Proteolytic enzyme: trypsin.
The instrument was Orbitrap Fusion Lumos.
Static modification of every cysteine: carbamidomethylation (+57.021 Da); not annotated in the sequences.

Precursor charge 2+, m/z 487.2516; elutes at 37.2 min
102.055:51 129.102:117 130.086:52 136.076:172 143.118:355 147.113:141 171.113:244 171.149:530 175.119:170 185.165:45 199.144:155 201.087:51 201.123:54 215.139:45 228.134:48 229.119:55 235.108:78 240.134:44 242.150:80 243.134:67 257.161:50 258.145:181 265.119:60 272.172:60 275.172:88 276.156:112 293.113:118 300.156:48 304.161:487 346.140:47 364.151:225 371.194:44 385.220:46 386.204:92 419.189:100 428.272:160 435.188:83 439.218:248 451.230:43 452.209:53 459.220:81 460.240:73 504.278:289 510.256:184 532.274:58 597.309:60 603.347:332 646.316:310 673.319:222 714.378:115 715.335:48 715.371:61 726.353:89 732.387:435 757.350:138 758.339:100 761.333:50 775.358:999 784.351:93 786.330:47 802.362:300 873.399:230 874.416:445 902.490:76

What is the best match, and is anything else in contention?
VVENLDER - 99%

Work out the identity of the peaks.
102.055 imm(E); 171.149 a2; 175.119 y1; 199.144 b2; 304.161 y2; 419.189 y3; 532.274 y4; 646.316 y5; 757.350 y6-H2O; 775.358 y6
Likely co-fragmented peptide: VAEYAYEK (2+, m/z 486.74): 147.113 y1; 171.113 b2; 276.156 y2; 300.156 b3; 439.218 y3; 510.256 y4; 673.319 y5; 802.362 y6; 873.399 y7